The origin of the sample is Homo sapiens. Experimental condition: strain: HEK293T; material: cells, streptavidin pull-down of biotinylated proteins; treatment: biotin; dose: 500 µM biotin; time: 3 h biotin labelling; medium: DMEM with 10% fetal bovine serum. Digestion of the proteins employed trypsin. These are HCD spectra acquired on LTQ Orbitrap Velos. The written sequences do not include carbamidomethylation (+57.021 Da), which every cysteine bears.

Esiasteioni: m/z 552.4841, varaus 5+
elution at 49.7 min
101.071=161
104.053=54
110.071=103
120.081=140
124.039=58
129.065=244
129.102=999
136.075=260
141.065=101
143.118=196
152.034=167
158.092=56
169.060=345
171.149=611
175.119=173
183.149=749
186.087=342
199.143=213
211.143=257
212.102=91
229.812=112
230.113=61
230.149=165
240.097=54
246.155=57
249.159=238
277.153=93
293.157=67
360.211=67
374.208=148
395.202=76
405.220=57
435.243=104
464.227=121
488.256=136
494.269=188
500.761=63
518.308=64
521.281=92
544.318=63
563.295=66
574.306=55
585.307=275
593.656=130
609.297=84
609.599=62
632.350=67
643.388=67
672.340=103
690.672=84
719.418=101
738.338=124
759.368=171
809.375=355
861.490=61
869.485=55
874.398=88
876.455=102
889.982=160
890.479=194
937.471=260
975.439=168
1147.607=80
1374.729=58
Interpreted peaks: [(175.12, "y1 +R"), (246.16, "y2 +A"), (374.21, "y3 +Q"), (488.26, "y4 +N"), (585.31, "y5 +P"), (293.16, "y5++"), (672.34, "y6 +S"), (759.37, "y7 +S"), (874.40, "y8 +D"), (975.44, "y9 +T"), (186.09, "b2 +GQ"), (169.06, "b2-NH3"), (158.09, "a2"), (101.07, "imm. Q"), (110.07, "imm. H"), (120.08, "imm. F"), (136.08, "imm. Y")]
Suggested sequence: GQPIYIQFSNHKELKTDSSPNQAR
Certainty: high
Other possibilities: -
Modifications: none; Formula: C120H188N36O39; Calculated mass: 2757.3834 Da; Precursor mass error: +0.2 ppm; Share of listed intensity explained: 27%; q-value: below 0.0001; Organism: Homo sapiens; Neutral mass: 2757.384 Da; Stretches of unproven order: G1-Q2, P3-K15
Likely also present: VVTKPGHIINPIKAEDVGYR [z=4] - b2 199.14, y3 395.20, y4 494.27, y5 609.30, b7 719.42, y6 738.34, y7 809.38, y8 937.47, y10 1147.61, y12 1374.73